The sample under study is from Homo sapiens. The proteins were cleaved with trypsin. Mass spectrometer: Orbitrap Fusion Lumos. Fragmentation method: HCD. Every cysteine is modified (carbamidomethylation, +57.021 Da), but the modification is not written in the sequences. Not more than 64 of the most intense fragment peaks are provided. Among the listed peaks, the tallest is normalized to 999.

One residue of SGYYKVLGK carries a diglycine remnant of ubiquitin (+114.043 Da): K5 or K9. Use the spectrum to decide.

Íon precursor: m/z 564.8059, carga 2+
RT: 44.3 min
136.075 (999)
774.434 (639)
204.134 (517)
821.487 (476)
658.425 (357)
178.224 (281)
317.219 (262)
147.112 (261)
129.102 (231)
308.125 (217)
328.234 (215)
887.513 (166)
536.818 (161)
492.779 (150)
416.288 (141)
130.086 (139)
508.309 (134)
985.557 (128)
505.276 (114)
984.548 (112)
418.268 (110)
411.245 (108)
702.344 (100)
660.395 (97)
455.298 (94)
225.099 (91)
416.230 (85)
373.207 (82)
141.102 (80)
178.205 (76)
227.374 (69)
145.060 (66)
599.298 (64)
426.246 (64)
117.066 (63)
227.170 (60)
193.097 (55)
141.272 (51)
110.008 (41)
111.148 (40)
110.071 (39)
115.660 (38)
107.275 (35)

K5 accounts for y1 at 147.112, y2 at 204.134 and y3 at 317.219, which K9 cannot do. SGYYK(gg)VLGK, with K5 as the site.

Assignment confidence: 0.99
Labelled peaks: a2 at 117.066; y1-H2O at 129.102; y1-NH3 at 130.086; immonium Y at 136.075; b2 at 145.060; y1 at 147.112; y2 at 204.134; b3 at 308.125; y3 at 317.219; y6^2 at 411.245; y4 at 416.288; internal K(gg)VL at 455.298; y7^2 at 492.779; internal YK(gg)V at 505.276; y5 at 658.425; y6 at 821.487; y7 at 984.548; y7 13C at 985.557